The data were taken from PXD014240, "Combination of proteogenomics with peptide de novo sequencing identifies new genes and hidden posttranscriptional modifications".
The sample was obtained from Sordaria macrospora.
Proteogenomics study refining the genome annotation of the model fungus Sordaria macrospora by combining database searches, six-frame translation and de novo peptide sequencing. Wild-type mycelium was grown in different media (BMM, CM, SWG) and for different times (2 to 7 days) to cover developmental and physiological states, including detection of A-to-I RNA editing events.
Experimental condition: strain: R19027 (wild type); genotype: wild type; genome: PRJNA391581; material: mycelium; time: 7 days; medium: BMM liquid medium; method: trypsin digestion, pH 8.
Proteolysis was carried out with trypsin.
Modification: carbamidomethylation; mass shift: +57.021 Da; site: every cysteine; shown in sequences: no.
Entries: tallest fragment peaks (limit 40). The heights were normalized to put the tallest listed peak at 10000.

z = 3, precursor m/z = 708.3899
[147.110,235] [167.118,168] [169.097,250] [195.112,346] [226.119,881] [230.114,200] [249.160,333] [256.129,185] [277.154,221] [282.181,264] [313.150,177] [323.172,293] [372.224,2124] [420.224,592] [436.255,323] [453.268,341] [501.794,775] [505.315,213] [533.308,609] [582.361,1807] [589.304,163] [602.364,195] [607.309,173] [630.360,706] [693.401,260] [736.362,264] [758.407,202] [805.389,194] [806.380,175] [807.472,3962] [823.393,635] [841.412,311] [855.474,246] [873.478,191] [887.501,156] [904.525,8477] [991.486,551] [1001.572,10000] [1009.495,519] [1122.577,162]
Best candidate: LYTQTFSPAIPPPQPIPGAK (99%)
Calculated monoisotopic mass: 2122.1463 Da
Explained intensity: 93%
Cleavages seen: 11 of 19
Source protein: Vacuolar protein sorting-associated protein 9a (SMACR_00836, A0A8S9A3A3)
Species: Sordaria macrospora
Neutral mass: 2122.148 Da
Order not fixed by the main ion series: L1-Y2, Q4-T5, F6-S7, P8-A9, P13-Q14, P15-I16, P17-A19
Peak labels: 147.11 y1, 167.12 int. PP-CO, 169.10 int. PA, 195.11 int. PP, 226.12 int. PQ, 230.11 int. TQ, 249.16 a2, 256.13 int. SPA, 277.15 b2, 282.18 int. PAI, 323.17 int. PPQ, 372.22 y4, 420.22 int. PPPQ, 436.26 int. PQPI, 533.31 int. PPQPI, 582.36 y6, 589.30 b5-H2O, 607.31 b5, 630.36 int. PPPQPI, 693.40 y7-NH3, 736.36 b6-H2O, 807.47 y8, 823.39 b7-H2O, 841.41 b7, 873.48 y17(2+), 887.50 y9-NH3, 904.53 y9, 991.49 b9-H2O, 1001.57 y10, 1009.50 b9, 1122.58 b10